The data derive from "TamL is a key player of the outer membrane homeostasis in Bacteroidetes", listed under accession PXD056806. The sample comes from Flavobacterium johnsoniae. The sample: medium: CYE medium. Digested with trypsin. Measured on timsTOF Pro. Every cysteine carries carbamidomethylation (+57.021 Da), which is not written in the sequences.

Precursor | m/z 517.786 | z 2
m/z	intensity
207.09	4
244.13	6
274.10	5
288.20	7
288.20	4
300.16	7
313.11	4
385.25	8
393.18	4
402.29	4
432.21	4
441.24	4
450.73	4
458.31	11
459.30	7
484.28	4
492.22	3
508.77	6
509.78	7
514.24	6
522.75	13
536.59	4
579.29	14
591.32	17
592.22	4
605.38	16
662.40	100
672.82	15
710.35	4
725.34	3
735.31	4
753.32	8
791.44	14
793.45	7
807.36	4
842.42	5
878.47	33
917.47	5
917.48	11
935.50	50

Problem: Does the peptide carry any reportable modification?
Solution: No reportable modification.

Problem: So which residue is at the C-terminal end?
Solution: R, arginine.

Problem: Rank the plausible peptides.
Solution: VGSEGFGILR [0.99]

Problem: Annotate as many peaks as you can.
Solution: 244.13 (b3); 288.20 (y2); 458.31 (y4); 508.77 (parent-H2O²⁺); 605.38 (y5); 662.40 (y6); 791.44 (y7); 878.47 (y8); 917.48 (y9-H2O); 935.50 (y9)

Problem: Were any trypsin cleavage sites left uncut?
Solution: Missed sites: 0.

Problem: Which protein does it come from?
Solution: Multidrug efflux pump Tap (SAMN05444388_111112, A0A1M5TFB4), residues 265 to 274 (shared; other genes: 1).

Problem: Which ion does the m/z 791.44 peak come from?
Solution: The annotation at m/z 791.44 is y7, which stands for the last 7 residues (EGFGILR), charge 1+.

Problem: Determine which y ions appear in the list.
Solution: y2, y4, y5, y6, y7, y8 and y9.